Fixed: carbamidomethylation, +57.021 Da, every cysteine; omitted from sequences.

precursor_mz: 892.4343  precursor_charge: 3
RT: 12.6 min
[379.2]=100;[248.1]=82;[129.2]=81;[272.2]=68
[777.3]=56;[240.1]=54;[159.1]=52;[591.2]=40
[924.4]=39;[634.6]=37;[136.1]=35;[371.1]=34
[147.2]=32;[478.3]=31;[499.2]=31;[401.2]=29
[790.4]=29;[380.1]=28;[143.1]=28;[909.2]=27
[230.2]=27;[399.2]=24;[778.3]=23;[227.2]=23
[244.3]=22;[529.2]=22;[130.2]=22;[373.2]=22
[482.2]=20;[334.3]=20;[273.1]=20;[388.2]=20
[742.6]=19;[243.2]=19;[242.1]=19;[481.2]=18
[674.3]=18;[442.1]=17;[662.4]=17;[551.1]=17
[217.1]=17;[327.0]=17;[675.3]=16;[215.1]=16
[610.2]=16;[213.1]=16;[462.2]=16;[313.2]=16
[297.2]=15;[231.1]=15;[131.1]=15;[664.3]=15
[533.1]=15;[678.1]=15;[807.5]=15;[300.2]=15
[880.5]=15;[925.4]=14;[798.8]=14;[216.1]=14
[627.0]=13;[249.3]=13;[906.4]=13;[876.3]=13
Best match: TGIEQGSDAGYLSESQKFGELVMTK - 0.99
Elemental formula: C115H183N29O42S
Precursor error: +0.5 ppm
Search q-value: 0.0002
Neutral mass: 2674.281 Da
Peak assignments:
[379.2]=100 y3;[248.1]=82 y2;[129.2]=81 y1-H2O;[272.2]=68 b3
[777.3]=56 y7;[240.1]=54 ?;[159.1]=52 b2;[591.2]=40 y5
[924.4]=39 y8;[634.6]=37 y11++;[136.1]=35 imm(Y);[371.1]=34 ?
[147.2]=32 y1;[478.3]=31 y4;[499.2]=31 ?;[401.2]=29 b4
[790.4]=29 ?;[380.1]=28 y3 isotope;[143.1]=28 ?;[909.2]=27 y16++
[230.2]=27 y2-H2O;[399.2]=24 ?;[778.3]=23 y7 isotope;[227.2]=23 ?
[244.3]=22 ?;[529.2]=22 b5;[130.2]=22 ?;[373.2]=22 ?
[482.2]=20 ?;[334.3]=20 ?;[273.1]=20 ?;[388.2]=20 ?
[742.6]=19 y13++;[243.2]=19 ?;[242.1]=19 ?;[481.2]=18 ?
[674.3]=18 ?;[442.1]=17 ?;[662.4]=17 ?;[551.1]=17 ?
[217.1]=17 ?;[327.0]=17 ?;[675.3]=16 ?;[215.1]=16 ?
[610.2]=16 ?;[213.1]=16 ?;[462.2]=16 ?;[313.2]=16 ?
[297.2]=15 ?;[231.1]=15 ?;[131.1]=15 ?;[664.3]=15 ?
[533.1]=15 ?;[678.1]=15 ?;[807.5]=15 ?;[300.2]=15 ?
[880.5]=15 y15++;[925.4]=14 y8 isotope;[798.8]=14 ?;[216.1]=14 ?
[627.0]=13 ?;[249.3]=13 ?;[906.4]=13 ?;[876.3]=13 ?

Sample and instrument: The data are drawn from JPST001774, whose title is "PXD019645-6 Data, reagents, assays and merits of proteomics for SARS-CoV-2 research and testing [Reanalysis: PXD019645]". Proteins were proteolysed with trypsin. Data acquired on Orbitrap Fusion Lumos. Fragment m/z values are accurate only to about 0.5.